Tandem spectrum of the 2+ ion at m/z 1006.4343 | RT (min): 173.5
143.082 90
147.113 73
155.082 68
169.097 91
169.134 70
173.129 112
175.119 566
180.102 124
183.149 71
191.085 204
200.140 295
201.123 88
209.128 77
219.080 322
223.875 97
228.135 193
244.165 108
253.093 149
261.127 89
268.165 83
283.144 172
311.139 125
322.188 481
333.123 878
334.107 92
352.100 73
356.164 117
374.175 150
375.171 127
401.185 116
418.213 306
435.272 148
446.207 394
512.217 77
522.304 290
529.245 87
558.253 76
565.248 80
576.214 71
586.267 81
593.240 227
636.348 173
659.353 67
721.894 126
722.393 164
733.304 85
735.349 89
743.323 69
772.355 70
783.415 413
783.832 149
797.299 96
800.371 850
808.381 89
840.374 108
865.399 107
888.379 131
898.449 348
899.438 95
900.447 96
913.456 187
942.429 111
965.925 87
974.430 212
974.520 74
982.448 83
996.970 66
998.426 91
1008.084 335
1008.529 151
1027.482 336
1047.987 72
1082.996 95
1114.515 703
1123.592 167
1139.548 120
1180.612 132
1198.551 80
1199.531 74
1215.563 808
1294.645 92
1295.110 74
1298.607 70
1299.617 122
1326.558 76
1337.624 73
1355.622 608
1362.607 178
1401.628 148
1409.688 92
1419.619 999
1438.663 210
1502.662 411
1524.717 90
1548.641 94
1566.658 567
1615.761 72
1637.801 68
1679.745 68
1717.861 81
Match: SMNIM[Oxidation]GM[Oxidation]TSEDFNSIFR
Probability correct: 0.99
Formula: C83H130N22O30S3 | Calculated monoisotopic mass: 2010.8485 Da | Bond coverage: 15 of 16 | Neutral mass: 2010.854 Da | Order taken from the database: S1-M2
Interpreted peaks: 173.129 is int SI-CO, 175.119 is y1, 191.085 is a2, 200.140 is int NI-CO, 201.123 is int SI, 219.080 is b2, 228.135 is int NI, 261.127 is int IM[Oxidation], 322.188 is y2, 333.123 is b3, 352.100 is int M[Oxidation]GM[Oxidation], 375.171 is int NIM[Oxidation], 418.213 is a4, 435.272 is y3, 446.207 is b4, 522.304 is y4, 529.245 is b5-CH4SO, 565.248 is a5, 576.214 is b5-NH3, 586.267 is b6-CH4SO, 593.240 is b5, 636.348 is y5, 733.304 is b7-CH4SO, 783.415 is y6, 783.832 is y13++, 797.299 is b7, 840.374 is y14++, 898.449 is y7, 974.430 is prec-CH4SO++, 1027.482 is y8, 1114.515 is y9, 1215.563 is y10, 1298.607 is y11-CH4SO, 1355.622 is y12-CH4SO, 1362.607 is y11, 1419.619 is y12, 1502.662 is y13-CH4SO, 1548.641 is y13-H2O, 1566.658 is y13, 1679.745 is y14

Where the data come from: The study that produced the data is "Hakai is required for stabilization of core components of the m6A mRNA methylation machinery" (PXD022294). Organism(s): Drosophila melanogaster. Sample conditions: strain: S2R+; material: cells; genotype: control knockdown (lacZ dsRNA). Digestion: trypsin. Acquisition: HCD on Q Exactive Plus.